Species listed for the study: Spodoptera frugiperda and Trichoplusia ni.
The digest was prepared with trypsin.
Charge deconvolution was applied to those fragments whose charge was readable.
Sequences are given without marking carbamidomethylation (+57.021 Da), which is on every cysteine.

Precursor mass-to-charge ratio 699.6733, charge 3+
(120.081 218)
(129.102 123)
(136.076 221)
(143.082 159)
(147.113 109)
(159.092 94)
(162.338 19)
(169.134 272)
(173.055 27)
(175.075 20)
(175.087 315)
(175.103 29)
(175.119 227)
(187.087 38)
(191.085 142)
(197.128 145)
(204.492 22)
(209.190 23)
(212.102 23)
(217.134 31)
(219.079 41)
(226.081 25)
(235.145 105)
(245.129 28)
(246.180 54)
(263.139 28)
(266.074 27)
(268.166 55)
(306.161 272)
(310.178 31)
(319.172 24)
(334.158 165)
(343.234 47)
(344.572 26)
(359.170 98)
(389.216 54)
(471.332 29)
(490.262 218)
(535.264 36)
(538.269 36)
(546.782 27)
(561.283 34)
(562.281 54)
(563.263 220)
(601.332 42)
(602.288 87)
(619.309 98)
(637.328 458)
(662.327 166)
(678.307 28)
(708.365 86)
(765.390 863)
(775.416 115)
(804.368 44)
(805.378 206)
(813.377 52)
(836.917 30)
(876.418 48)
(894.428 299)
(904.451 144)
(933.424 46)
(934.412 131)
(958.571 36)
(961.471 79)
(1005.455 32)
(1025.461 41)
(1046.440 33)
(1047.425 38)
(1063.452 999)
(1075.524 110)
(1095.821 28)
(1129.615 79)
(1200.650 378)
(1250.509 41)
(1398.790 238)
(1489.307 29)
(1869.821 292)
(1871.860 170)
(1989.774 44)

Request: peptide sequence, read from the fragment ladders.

The precursor ion (m/z 699.6733, charge 3+) has a neutral mass of 2095.998 Da.

y series read C-terminus first; origin at water plus a proton (19.018):
y1 175.119: +156.101 = R
y3 389.216: +214.097 = a gap (could be D + V, in either order)
y4 490.262: +101.046 = T
y5 637.328: +147.066 = F
y6 708.365: +71.037 = A
y7 765.390: +57.025 = G
y8 894.428: +129.038 = E
Mass difference, last y ion to MH+: 1202.58 = an unread stretch

b series, read from the N-terminus, beginning at a proton (1.007):
b2 263.139: +262.132 = a gap (could be V + Y, in either order)
b4 563.263: +300.124 = a gap (could be H + Y, or N + W, in either order)
b5 662.327: +99.064 = V
b6 775.416: +113.089 = L/I
b7 904.451: +129.035 = E
b8 961.471: +57.020 = G
b9 1075.524: +114.053 = N

The complement of y 894.428 lies 128.06 from b 1075.524: Q

Combined: [gap 262.132][gap 300.124]VLEGNQEGAFT[gap 214.097]R. These steps give only the mass of each gap. L is written for L/I.

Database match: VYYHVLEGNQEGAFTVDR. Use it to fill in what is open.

- VY: calculated 262.132, observed 262.132
- YH: calculated 300.122, observed 300.124
- VD: calculated 214.095, observed 214.097
The peptide's calculated mass is 2095.996 Da.

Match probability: 0.99
Explained peaks:
120.08,Imm-F
136.08,Imm-Y
175.12,y1
235.15,a2
245.13,b2-H2O
263.14,b2
319.17,y5++
389.22,y3
490.26,y4
535.26,a4
538.27,b9++
563.26,b4
602.29,b10++
619.31,y5-H2O
637.33,y5
662.33,b5
708.37,y6
765.39,y7
775.42,b6
804.37,b14++
876.42,y8-H2O
894.43,y8
904.45,b7
961.47,b8
1005.46,y9-NH3
1075.52,b9